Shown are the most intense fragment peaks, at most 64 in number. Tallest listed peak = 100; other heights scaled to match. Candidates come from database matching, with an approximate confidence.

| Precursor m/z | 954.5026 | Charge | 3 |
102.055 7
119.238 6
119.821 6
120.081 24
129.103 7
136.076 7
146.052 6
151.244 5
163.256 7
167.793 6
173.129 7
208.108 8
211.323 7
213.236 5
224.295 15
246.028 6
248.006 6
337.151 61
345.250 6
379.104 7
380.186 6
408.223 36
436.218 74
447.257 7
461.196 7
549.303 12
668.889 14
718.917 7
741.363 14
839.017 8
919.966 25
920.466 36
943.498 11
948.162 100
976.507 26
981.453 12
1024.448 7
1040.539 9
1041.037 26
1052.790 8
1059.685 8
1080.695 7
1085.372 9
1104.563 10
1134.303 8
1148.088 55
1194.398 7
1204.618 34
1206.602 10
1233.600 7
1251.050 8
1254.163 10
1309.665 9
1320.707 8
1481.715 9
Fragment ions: y4 447.257, y11 1206.602, y13 1481.715, y13++ 741.363, y16++ 919.966, y17++ 976.507, y18++ 1040.539, y19++ 1104.563, y20++ 1148.088, y21++ 1204.618, y22++ 1254.163, y1-H2O 129.103, y7-H2O++ 408.223, y23-NH3++ 1309.665, b2-H2O 208.108, b3-NH3 337.151, b4-NH3 436.218, b5-NH3 549.303, prec-H2O+++ 948.162, immonium E 102.055, immonium F 120.081, y16++ 13C 920.466, y18++ 13C 1041.037
Best match: QPQVLSQQLPFIFQSSQAKEESVNK as its M+1 isotope (90%)
Molecular formula: C127H202N34O41 | Protein match: Bromodomain adjacent to zinc finger domain protein 2B (BAZ2B, Q9UIF8) | Taxon: Homo sapiens

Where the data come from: Source species: Homo sapiens. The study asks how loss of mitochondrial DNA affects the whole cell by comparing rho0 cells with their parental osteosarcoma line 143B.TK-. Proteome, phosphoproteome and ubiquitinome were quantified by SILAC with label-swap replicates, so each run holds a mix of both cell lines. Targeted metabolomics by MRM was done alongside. The proteins underwent trypsin digestion. Fragmentation: HCD.